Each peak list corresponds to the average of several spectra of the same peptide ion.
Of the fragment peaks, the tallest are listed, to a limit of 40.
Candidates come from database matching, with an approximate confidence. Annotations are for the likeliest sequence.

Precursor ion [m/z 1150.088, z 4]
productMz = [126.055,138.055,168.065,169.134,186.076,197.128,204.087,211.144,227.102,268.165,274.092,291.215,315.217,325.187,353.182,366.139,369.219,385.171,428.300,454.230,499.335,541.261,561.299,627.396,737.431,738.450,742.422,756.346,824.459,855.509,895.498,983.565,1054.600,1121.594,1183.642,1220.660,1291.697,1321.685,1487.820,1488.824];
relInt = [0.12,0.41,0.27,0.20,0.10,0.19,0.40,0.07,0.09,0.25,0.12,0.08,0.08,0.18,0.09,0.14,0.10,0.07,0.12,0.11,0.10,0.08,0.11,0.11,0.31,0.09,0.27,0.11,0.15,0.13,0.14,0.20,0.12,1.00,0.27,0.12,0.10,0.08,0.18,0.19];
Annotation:
m/z 169.134: internal PV-CO
m/z 197.128: internal PV
m/z 211.144: internal PL
m/z 227.102: internal PE
m/z 268.165: internal APV
m/z 315.217: b2
m/z 325.187: internal PVQ
m/z 353.182: internal PPAS
m/z 369.219: y7^2
m/z 385.171: internal PEAS
m/z 428.300: b3
m/z 454.230: internal PVQE
m/z 499.335: b4
m/z 541.261: internal PVQES
m/z 561.299: y11^2
m/z 627.396: b5
m/z 737.431: y7
m/z 742.422: b6
m/z 824.459: y8
m/z 855.509: b7
m/z 895.498: y9
m/z 983.565: b8
m/z 1054.600: b9
m/z 1121.594: y11
m/z 1183.642: b10
m/z 1220.660: y12
m/z 1291.697: y13
m/z 1487.820: y15
m/z 1488.824: y15 iso1
Interpretation: (itraq4)-GLLAQDLQAESS(ph)PPASPLLNGAPVQESSQPVAVPEASPPASPLR
Chance of being right: 40%
Other possibilities: (itraq4)-GLLAQDLQAESSPPAS(ph)PLLNGAPVQESSQPVAVPEASPPASPLR (25%); (itraq4)-GLLAQDLQAESSPPASPLLNGAPVQESS(ph)QPVAVPEASPPASPLR (10%); (itraq4)-GLLAQDLQAESSPPASPLLNGAPVQES(ph)SQPVAVPEASPPASPLR (5%); other (20%)
Species: Mus musculus

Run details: The material is from Mus musculus. These are HCD spectra.